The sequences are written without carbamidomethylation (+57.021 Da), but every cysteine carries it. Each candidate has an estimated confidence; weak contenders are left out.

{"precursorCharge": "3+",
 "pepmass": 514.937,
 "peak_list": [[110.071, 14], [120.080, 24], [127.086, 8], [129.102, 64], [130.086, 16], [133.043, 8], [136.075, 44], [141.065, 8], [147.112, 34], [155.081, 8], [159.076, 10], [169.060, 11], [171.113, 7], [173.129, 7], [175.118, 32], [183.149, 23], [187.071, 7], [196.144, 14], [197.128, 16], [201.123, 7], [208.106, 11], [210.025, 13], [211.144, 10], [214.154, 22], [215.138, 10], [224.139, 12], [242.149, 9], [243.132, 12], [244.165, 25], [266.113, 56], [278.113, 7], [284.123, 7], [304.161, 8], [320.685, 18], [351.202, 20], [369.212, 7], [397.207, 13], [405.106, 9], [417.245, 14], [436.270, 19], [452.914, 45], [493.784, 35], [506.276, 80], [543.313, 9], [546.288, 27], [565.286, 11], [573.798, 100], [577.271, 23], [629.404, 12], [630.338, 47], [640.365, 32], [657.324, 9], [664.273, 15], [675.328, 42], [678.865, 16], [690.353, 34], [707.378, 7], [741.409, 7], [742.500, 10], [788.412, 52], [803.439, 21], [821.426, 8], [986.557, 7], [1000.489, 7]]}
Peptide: EGPLCDELIRNVK [very strong, 99%]
Molecular formula: C65H111N19O22S | Calculated mass: 1541.7872 Da | Intensity explained: 41% | Bond coverage: 8 of 12 | Source protein: 116 kDa U5 small nuclear ribonucleoprotein component (Eftud2, O08810) | Protein positions: 775-787 | Measured neutral mass: 1541.789 Da
Annotation: 129.102 y(1)-H2O; 130.086 y(1)-NH3; 133.043 immonium C(cam); 147.112 y(1); 159.076 a(2); 169.060 b(2)-H2O; 187.071 b(2); 266.113 b(3)-H2O; 284.123 b(3); 369.212 a(4); 397.207 b(4); 405.106 int. CDE; 436.270 y(7)++; 452.914 y(11)+++; 493.784 y(8)++; 565.286 y(9)-NH3++; 573.798 y(9)++; 629.404 y(5); 630.338 y(10)++; 678.865 y(11)++; 707.378 y(12)++; 986.557 y(8)

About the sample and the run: Taxonomy: Mus musculus. Source instrument: Q Exactive Plus.